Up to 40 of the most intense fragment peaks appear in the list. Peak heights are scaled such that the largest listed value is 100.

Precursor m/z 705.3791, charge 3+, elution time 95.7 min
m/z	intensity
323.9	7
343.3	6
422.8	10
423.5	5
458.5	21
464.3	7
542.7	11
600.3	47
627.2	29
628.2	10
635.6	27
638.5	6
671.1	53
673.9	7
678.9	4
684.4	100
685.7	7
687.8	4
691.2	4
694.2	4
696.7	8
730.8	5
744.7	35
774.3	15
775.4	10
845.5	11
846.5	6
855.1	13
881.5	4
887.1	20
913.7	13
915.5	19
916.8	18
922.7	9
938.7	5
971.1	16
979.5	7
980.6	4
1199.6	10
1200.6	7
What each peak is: y5 627.2, y6 774.3, y7 845.5, y11 1199.6, b2 464.3, b6^2 422.8, b7 915.5, b7^2 458.5, b11^2 635.6, b12^2 671.1, b13^2 744.7, b9^2 or y10-18^2 542.7, y11^2 or b10^2 600.3, y5 13C 628.2, y6 13C 775.4, y7 13C 846.5, y11 13C 1200.6
Best hit: [TMT6plex]-PHPLLGAPADAAFPEEPR [99%]
Formula: C94[13C]4H149N24[15N]O27
Calculated mass: 2113.1159 Da
Mass error: -0.2 ppm
Matched intensity: 54%
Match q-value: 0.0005
Protein: Nucleolar RNA-associated family protein (PAPYR_12486, A0ABQ8U1U5)
Location: 920-937

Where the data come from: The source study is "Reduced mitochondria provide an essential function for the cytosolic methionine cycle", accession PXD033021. This sample is of Paratrimastix pyriformis origin. Experimental condition: material: cells; tmt channels: differential centrifugation subcellular fractions (LOPIT). The digestion used trypsin. Instrument: Orbitrap Fusion; fragmentation: CID. Fragments were measured at unit resolution, so match them within 0.5 m/z.